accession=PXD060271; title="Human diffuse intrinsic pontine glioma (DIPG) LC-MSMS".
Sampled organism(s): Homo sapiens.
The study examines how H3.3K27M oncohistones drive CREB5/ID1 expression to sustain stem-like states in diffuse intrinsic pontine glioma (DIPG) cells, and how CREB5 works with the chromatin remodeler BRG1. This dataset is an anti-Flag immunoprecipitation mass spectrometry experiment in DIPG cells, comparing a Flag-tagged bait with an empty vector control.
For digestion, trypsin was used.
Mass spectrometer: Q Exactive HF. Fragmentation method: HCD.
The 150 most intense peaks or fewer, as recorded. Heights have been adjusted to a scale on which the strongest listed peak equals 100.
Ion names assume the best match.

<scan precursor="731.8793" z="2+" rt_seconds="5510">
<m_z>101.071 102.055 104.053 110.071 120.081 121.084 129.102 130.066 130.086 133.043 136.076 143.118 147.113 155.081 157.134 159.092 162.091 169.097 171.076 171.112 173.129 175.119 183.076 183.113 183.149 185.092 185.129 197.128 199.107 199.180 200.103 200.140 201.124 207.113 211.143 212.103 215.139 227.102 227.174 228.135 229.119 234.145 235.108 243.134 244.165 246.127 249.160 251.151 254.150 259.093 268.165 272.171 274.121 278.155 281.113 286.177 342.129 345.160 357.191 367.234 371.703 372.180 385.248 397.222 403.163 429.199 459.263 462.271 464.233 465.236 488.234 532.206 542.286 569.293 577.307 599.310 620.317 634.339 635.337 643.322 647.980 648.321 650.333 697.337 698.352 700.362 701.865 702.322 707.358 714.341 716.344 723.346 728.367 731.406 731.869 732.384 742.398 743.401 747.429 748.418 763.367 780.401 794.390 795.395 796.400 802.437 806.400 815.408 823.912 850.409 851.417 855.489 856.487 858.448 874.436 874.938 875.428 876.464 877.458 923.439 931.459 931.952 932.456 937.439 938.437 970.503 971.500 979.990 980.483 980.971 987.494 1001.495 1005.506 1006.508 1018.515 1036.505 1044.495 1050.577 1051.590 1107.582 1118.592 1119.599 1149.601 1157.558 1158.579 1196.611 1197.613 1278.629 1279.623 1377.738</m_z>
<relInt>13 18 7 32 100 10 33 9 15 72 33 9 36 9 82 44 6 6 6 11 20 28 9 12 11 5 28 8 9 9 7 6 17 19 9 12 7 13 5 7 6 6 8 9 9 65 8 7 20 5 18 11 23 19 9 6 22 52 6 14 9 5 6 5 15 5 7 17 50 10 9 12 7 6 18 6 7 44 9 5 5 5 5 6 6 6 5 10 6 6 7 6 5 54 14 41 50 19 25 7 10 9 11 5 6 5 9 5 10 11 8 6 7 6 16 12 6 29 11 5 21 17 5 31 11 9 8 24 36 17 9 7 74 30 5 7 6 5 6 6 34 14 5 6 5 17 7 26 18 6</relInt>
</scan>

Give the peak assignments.
- y1+, 147.113
- y2+, 278.155
- y3+, 464.233
- y5+, 634.339
- y6+, 747.429
- y7+, 876.464
- y8+, 1005.506
- y9+, 1118.592
- y10+, 1278.629
- b2+, 185.129
- b3+, 345.160
- y1-H2O+, 129.102
- y1-NH3+, 130.086
- y7-H2O+, 858.448
- y8-H2O+, 987.494
- a2+, 157.134
- internal GIW, 357.191
- internal IEE, 372.180
- internal C[+57.0215]IE, 403.163
- internal EEIG, 429.199
- internal GIWM, 488.234
- internal C[+57.0215]IEE, 532.206
- immonium E, 102.055
- immonium M, 104.053
- immonium C(cam), 133.043
- immonium W, 159.092
- y3+ M+1, 465.236
- y5+ M+1, 635.337
- y8+ M+1, 1006.508
- y9+ M+1, 1119.599
- y10+ M+1, 1279.623

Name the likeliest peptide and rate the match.
AIC[+57.0215]IEEIGIWMK
Confidence: near certain, 99%